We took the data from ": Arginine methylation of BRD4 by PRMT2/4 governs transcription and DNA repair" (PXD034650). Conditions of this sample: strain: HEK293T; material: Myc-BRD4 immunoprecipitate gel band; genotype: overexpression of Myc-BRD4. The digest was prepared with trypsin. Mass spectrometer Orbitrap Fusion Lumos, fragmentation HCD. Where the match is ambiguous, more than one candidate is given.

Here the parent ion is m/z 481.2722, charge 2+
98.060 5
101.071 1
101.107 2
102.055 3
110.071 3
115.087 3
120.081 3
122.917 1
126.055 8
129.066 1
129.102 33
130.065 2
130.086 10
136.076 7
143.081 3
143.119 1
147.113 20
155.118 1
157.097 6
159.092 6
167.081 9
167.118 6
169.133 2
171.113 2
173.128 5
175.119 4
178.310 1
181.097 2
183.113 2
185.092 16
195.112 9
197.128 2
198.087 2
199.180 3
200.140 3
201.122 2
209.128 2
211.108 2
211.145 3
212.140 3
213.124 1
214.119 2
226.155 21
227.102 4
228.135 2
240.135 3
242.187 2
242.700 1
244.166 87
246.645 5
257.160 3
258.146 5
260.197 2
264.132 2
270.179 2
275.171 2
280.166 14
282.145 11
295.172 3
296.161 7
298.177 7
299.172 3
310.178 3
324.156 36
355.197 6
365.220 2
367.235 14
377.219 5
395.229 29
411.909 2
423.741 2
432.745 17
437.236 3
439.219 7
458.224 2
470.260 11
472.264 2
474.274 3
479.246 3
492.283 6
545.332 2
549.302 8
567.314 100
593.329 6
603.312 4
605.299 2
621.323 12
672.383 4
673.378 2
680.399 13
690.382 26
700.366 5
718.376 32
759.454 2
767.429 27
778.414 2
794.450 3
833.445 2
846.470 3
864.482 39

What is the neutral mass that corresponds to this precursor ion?
960.530 Da, from (m/z − 1.00728) × 2.

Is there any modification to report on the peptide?
No modification to report.

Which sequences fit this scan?
1) PPSLPPEPK (prob. 99%)

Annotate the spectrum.
y(5) 567.314
y(2) 244.166
y(8) 864.482
internal PPE 324.156
y(1)-H2O 129.102
b(7) 718.376
b(4) 395.229
y(7) 767.429
a(7) 690.382
y(2)-H2O 226.155
y(1) 147.113
y(8)(2+) 432.745
internal PS 185.092
internal PSL-H2O 280.166
a(4) 367.235
y(6) 680.399
internal PSLPPE 621.323
y(4) 470.260
b(3) 282.145
y(1)-NH3 130.086
b(2) 195.112
internal PS-H2O 167.081
y(5)-H2O 549.302
internal PSL 298.177
b(5) 492.283
y(3)-H2O 355.197
internal PS-CO 157.097
a(2) 167.118
b(7)-H2O 700.366
b(4)-H2O 377.219
internal SL-CO 173.128
internal PE 227.102
b(5)-H2O 474.274
internal LPPE 437.236
immonium E 102.055
internal LP 211.145
y(8)-H2O 846.470
y(8)-H2O(2+) 423.741
prec-H2O(2+) 472.264
b(3)-H2O 264.132
internal SL 201.122
immonium K 101.107
internal SL-H2O 183.113

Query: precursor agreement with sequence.
We calculate m/z 481.2713, so the error is +1.9 ppm.

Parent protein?
Bromodomain-containing protein 4 (BRD4, O60885), residues 306 to 314.

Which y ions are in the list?
y1, y2, y4, y5, y6, y7 and y8.

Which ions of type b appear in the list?
b2, b3, b4, b5 and b7.